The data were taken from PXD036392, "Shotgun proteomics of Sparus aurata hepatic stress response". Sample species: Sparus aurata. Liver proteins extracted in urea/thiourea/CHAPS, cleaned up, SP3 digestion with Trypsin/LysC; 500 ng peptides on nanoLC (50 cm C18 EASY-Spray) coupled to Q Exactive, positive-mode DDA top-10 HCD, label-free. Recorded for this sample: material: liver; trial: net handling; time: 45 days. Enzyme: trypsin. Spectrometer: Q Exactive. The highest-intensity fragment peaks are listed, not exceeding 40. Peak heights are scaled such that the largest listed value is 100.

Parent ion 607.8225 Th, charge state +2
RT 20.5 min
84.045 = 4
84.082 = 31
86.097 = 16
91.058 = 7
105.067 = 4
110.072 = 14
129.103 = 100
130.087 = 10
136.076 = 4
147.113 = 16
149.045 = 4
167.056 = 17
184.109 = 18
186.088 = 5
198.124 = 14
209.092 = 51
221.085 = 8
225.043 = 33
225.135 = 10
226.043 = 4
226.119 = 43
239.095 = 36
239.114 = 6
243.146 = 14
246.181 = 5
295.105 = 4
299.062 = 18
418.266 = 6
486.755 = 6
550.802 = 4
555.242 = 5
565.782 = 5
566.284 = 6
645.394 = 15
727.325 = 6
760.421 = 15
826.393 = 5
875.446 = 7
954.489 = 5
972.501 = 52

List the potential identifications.
NKPDN[+0.9840]GGITAVK
How sure: very high, 99%

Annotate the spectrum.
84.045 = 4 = n/a
84.082 = 31 = imm(K-NH3)
86.097 = 16 = imm(L/I)
91.058 = 7 = n/a
105.067 = 4 = n/a
110.072 = 14 = n/a
129.103 = 100 = y_1-H2O
130.087 = 10 = y_1-NH3
136.076 = 4 = n/a
147.113 = 16 = y_1
149.045 = 4 = n/a
167.056 = 17 = n/a
184.109 = 18 = n/a
186.088 = 5 = n/a
198.124 = 14 = n/a
209.092 = 51 = n/a
221.085 = 8 = n/a
225.043 = 33 = n/a
225.135 = 10 = b_2-H2O
226.043 = 4 = n/a
226.119 = 43 = b_2-NH3
239.095 = 36 = n/a
239.114 = 6 = n/a
243.146 = 14 = b_2
246.181 = 5 = y_2
295.105 = 4 = n/a
299.062 = 18 = n/a
418.266 = 6 = y_4
486.755 = 6 = y_10 2+
550.802 = 4 = y_11 2+
555.242 = 5 = internal PDN[+0.9840]GGI
565.782 = 5 = n/a
566.284 = 6 = n/a
645.394 = 15 = y_7
727.325 = 6 = n/a
760.421 = 15 = y_8
826.393 = 5 = n/a
875.446 = 7 = y_9
954.489 = 5 = y_10-H2O
972.501 = 52 = y_10